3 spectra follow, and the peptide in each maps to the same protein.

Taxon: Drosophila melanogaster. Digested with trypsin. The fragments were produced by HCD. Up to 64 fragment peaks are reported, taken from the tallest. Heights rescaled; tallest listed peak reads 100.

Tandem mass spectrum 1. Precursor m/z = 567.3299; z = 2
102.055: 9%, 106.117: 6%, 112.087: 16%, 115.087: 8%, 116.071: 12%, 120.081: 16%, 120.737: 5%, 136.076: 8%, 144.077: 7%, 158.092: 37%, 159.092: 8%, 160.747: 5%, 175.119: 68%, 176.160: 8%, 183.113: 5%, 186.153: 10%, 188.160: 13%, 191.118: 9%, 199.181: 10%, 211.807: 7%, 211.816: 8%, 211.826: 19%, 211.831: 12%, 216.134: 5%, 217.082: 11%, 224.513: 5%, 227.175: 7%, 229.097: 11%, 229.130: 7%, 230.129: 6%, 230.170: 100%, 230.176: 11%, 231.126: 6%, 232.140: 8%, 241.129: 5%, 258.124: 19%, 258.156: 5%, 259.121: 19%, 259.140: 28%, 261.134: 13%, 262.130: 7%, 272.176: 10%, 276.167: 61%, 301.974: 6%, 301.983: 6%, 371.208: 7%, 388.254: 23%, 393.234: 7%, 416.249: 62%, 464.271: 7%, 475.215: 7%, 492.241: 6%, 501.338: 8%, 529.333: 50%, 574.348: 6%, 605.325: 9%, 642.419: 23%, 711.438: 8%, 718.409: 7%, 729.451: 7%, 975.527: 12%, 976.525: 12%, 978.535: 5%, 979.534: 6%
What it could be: {"(+229.16)-WIISETR": 0.99}
Fragment annotation:
imm(E) 102.055
imm(R-NH3) 112.087
y1-NH3 158.092
imm(W) 159.092
y1 175.119
internal II-CO 199.181
internal SE 217.082
internal II 227.175
intact tag 230.170
y2-H2O 258.156
y2-NH3 259.140
y2 276.167
a1 388.254
b1 416.249
y4-NH3 475.215
y4 492.241
a2 501.338
b2 529.333
y5 605.325
b3 642.419
b4-H2O 711.438
y6 718.409
b4 729.451

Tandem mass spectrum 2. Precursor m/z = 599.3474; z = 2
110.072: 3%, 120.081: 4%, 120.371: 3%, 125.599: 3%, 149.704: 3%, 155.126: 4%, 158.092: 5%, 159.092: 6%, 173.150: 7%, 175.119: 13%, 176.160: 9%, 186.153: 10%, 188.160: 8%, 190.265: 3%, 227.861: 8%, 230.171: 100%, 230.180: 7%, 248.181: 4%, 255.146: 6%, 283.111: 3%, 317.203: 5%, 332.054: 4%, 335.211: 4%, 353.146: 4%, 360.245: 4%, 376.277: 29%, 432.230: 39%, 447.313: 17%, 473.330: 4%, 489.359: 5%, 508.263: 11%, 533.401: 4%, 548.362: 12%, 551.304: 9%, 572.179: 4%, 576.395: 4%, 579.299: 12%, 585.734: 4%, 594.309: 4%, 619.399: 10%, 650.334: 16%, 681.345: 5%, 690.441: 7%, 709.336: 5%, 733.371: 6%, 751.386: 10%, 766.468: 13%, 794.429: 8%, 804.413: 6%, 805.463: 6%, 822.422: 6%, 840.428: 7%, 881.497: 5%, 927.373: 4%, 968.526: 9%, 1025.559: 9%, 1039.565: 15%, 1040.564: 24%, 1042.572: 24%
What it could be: {"(+229.16)-SDFATAK(+229.16)": 0.99}
Fragment annotation:
imm(F) 120.081
intact tag 230.171
b1 317.203
y1 376.277
b2 432.230
y2 447.313
y3 548.362
a3 551.304
b3 579.299
y4 619.399
b4 650.334
b5-H2O 733.371
b5 751.386
y5 766.468
a6 794.429
b6-H2O 804.413
b6 822.422
y6 881.497

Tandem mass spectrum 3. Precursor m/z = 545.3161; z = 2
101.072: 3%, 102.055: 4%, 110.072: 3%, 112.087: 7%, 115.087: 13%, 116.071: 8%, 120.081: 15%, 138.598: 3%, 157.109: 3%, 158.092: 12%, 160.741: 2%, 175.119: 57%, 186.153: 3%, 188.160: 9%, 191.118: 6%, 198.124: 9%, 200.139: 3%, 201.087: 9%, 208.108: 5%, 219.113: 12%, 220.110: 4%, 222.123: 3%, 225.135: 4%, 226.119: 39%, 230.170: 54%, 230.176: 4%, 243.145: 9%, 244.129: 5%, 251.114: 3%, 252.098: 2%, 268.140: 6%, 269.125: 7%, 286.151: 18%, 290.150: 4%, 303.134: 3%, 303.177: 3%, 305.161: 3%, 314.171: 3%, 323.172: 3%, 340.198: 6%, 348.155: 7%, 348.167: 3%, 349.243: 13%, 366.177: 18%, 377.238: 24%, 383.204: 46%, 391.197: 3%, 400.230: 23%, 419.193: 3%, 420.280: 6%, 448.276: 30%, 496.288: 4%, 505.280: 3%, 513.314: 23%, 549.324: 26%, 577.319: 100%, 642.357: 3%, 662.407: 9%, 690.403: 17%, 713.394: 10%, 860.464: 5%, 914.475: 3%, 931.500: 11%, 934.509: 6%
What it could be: {"(+229.16)-FAEIPQR": 0.99}
Fragment annotation:
imm(Q) 101.072
imm(E) 102.055
imm(R-NH3) 112.087
imm(F) 120.081
y1-H2O 157.109
y1-NH3 158.092
y1 175.119
internal PQ-CO 198.124
internal AE 201.087
internal PQ 226.119
intact tag 230.170
y2-NH3 286.151
y2 303.177
internal AEI 314.171
a1 349.243
b1 377.238
y3-NH3 383.204
y3 400.230
a2 420.280
b2 448.276
y4-NH3 496.288
y4 513.314
a3 549.324
b3 577.319
y5 642.357
a4 662.407
b4 690.403
y6 713.394

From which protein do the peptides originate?
Brahma-associated protein of 60 kDa (Bap60, Q9VYG2).

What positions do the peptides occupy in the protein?
SDFATAK (119-125), FAEIPQR (355-361), WIISETR (455-461).

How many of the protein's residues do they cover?
21 out of 515 residues (4%).